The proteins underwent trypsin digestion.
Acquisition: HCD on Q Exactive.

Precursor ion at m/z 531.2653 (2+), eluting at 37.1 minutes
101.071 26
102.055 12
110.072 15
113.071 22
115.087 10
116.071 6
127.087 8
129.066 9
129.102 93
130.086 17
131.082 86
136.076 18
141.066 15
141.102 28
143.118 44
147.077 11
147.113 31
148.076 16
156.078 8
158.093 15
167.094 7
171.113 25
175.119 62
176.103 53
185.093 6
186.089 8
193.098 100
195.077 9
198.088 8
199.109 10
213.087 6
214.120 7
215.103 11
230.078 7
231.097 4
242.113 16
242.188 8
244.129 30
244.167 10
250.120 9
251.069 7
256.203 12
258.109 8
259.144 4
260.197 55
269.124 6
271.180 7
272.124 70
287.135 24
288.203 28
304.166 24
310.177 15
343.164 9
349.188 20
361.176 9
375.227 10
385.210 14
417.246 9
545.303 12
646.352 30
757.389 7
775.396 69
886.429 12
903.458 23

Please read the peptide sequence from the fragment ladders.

Precursor m/z 531.2653 at 2+ works out to 1060.516 Da neutral mass.

Stepping through the y ions from the C-terminus, beginning from water plus a proton (19.018):
y1 175.119: +156.101 = R
y2 288.203: +113.084 = L/I
y3 417.246: +129.043 = E
y4 545.303: +128.057 = Q
y5 646.352: +101.049 = T
y6 775.396: +129.044 = E
y7 903.458: +128.062 = Q
The whole peptide (MH+) lies 158.07 above the last y ion, matching T with the terminal +57.02

The match is the peptide [Carbamidomethyl]-TQETQEIR. Its calculated mass is 1060.515 Da. Note that the steps do not separate L from I.

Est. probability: 0.85
Labelled peaks:
m/z 175.119: y1
m/z 288.203: y2
m/z 417.246: y3
m/z 545.303: y4
m/z 646.352: y5
m/z 775.396: y6
m/z 903.458: y7
m/z 287.135: b2
m/z 158.093: y1-17
m/z 271.180: y2-17
m/z 757.389: y6-18
m/z 886.429: y7-17
m/z 269.124: b2-18
m/z 131.082: a1
m/z 259.144: a2
m/z 101.071: Imm-Q
m/z 102.055: Imm-E